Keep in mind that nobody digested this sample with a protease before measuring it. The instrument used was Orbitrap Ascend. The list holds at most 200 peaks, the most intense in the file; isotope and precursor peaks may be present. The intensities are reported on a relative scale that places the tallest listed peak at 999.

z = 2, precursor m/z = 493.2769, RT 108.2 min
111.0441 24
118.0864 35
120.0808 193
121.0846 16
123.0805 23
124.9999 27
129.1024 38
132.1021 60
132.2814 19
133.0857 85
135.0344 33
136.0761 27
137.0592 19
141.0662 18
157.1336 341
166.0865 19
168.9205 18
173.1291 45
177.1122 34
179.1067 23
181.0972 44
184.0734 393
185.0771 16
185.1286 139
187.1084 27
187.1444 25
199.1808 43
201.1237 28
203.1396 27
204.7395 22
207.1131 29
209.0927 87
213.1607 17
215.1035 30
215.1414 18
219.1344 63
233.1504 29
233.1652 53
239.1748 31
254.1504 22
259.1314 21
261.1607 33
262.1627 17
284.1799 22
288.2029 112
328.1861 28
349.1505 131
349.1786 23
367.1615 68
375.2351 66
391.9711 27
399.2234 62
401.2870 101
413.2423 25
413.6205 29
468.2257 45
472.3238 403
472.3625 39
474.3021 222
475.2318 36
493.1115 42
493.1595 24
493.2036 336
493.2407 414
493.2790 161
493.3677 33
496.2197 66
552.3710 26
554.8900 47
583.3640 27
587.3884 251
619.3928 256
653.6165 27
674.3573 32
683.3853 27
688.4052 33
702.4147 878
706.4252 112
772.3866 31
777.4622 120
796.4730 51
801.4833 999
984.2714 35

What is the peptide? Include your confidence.
(pyro)-QPASFAIRL
Confidence in the match: 99%
Close rivals: none

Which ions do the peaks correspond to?
132.1021	y1
288.2029	y2
401.2870	y3
472.3238	y4
619.3928	y5
706.4252	y6
777.4622	y7
209.0927	b2
367.1615	b4
349.1505	b4-H2O
496.2197	b5-H2O
181.0972	a2
493.2790	precursor++
120.0808	imm. F
121.0846	imm. F isotope
Likely interfering peptide: ALVDIVRSL [z=2] - b2 185.1286, y2 219.1344, y3 375.2351, b4 399.2234, y4 474.3021, y5 587.3884, y6 702.4147, y7 801.4833